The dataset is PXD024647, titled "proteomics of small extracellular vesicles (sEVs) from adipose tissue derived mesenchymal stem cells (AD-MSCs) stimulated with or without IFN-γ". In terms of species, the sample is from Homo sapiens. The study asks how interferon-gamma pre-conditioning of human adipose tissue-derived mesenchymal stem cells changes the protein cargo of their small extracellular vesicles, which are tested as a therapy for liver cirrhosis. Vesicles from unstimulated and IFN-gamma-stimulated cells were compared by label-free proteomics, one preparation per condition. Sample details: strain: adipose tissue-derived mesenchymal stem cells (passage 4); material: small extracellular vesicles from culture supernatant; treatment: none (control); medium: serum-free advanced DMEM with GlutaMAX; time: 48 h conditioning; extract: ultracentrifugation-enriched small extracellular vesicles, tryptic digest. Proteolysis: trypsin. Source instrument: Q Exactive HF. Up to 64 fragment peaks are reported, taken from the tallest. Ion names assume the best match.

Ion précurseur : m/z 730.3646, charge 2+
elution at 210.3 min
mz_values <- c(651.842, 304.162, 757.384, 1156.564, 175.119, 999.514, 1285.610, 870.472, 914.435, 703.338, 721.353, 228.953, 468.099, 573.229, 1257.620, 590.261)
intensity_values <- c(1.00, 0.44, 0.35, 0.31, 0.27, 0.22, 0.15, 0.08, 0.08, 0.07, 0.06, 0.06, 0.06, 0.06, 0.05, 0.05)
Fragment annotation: 175.119 (y1), 304.162 (y2), 757.384 (y6), 870.472 (y7), 999.514 (y8), 651.842 (y10++), 590.261 (b4), 703.338 (b5), 914.435 (b7), 1156.564 (b9), 1285.610 (b10), 573.229 (b4-NH3), 721.353 (precursor-H2O++)
Best candidate: [+27.9949]-EFRELPNIEER [0.85]
Mods: formylation on the N-terminus
Molecular formula: C63H98N18O22
Mass error: +3.0 ppm
Matched intensity: 95%
Bond coverage: 7 of 10
Protein match: Collagen alpha-3(VI) chain (COL6A3, P12111)
Taxon: Homo sapiens
Measured neutral mass: 1458.715 Da
Order taken from the database: F2-R3, P6-N7, I8-E9